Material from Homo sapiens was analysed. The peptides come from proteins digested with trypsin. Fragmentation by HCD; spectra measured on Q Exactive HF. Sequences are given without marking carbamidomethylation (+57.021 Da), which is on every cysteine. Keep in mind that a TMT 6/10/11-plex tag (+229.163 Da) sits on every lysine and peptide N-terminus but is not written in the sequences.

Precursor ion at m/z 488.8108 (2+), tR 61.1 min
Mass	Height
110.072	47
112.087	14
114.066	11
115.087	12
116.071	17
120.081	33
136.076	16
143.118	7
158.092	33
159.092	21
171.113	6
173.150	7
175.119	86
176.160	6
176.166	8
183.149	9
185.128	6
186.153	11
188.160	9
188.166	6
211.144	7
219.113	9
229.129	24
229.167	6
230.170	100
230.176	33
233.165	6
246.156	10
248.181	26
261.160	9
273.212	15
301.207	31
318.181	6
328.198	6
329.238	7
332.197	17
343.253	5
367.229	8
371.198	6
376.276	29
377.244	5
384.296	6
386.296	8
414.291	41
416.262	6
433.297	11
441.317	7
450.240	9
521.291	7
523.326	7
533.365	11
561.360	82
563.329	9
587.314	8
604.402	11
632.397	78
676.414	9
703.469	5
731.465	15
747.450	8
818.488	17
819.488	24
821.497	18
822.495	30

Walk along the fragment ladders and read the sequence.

The precursor is at m/z 488.8108, its charge is 2+, and its neutral mass is 975.607 Da.

The y ladder begins at 19.018 (water plus a proton) and is read from the C-terminus:
y1 175.119: +156.101 = R
y2 246.156: +71.037 = A
y4 416.262: +170.106 = possibly A + V, or G + L/I (order not shown)
y5 563.329: +147.067 = F
y6 676.414: +113.085 = L/I
Mass difference, last y ion to MH+: 300.20 = A with the terminal +229.16

b ions read from the N-terminal end; the starting point is a proton (1.007):
b1 301.207: +300.200 = A with the terminal +229.16
b2 414.291: +113.084 = L/I
b3 561.360: +147.069 = F
b4 632.397: +71.037 = A
b5 731.465: +99.068 = V
Interval from the last b ion to the full peptide (MH+ less H2O): 227.14 = possibly A + R, or L/I + N, or Q + V (order not shown)

Sequence matched: ALFAVAR (theoretical mass 975.607 Da). These steps cannot tell L from I.

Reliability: 99%
Labelled peaks: 175.119 [y1 +R], 246.156 [y2 +A], 416.262 [y4 +AV], 563.329 [y5 +F], 676.414 [y6 +L], 301.207 [b1 +A], 414.291 [b2 +L], 561.360 [b3 +F], 632.397 [b4 +A], 731.465 [b5 +V], 158.092 [y1-NH3], 229.129 [y2-NH3], 328.198 [y3-NH3], 273.212 [a1], 386.296 [a2], 533.365 [a3], 604.402 [a4], 703.469 [a5], 143.118 [AV-CO internal], 171.113 [AV internal], 219.113 [FA internal], 233.165 [LF-CO internal], 261.160 [LF internal], 318.181 [FAV internal], 332.197 [LFA internal], 112.087 [imm(R-NH3)], 120.081 [imm(F)], 230.170 [cleaved tag]